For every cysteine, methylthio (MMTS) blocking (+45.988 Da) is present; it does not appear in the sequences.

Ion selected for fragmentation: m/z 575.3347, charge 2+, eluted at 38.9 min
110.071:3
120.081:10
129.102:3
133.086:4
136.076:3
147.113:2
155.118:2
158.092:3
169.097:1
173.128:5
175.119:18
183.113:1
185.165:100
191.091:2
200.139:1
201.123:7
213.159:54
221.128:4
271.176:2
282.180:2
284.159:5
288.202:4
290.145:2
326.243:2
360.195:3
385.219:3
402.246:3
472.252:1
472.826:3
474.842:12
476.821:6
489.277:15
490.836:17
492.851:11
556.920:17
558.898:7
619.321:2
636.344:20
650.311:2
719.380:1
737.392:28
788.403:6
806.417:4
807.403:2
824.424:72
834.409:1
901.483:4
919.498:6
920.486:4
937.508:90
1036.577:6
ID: LVLSTFSNIR (99%)
Mods: none
Elemental formula: C52H88N14O15
Calculated monoisotopic mass: 1148.6554 Da
Precursor error: -0.4 ppm
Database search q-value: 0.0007
Source protein: Protein POF1B (POF1B, Q8WVV4)
Organism: Homo sapiens
Observed mass: 1148.655 Da
Peaks accounted for:
  185.165 a2
  937.508 y8
  824.424 y7
  213.159 b2
  737.392 y6
  636.344 y5
  175.119 y1
  489.277 y4
  120.081 immonium F
  201.123 int LS
  919.498 y8-H2O
  1036.577 y9
  173.128 int LS-CO
  920.486 y8-NH3
  288.202 y2
  806.417 y7-H2O
  402.246 y3
  385.219 y3-NH3
  360.195 y6-H2O++
  158.092 y1-NH3
  326.243 b3
  271.176 y2-NH3
  807.403 y7-NH3
  619.321 y5-NH3
  719.380 y6-H2O
  183.113 int LS-H2O
  472.252 y4-NH3

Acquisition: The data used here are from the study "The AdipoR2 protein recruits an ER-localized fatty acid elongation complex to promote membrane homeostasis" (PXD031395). Species in the dataset: Caenorhabditis elegans and Homo sapiens. Digest: trypsin. Ion dissociation was performed by HCD.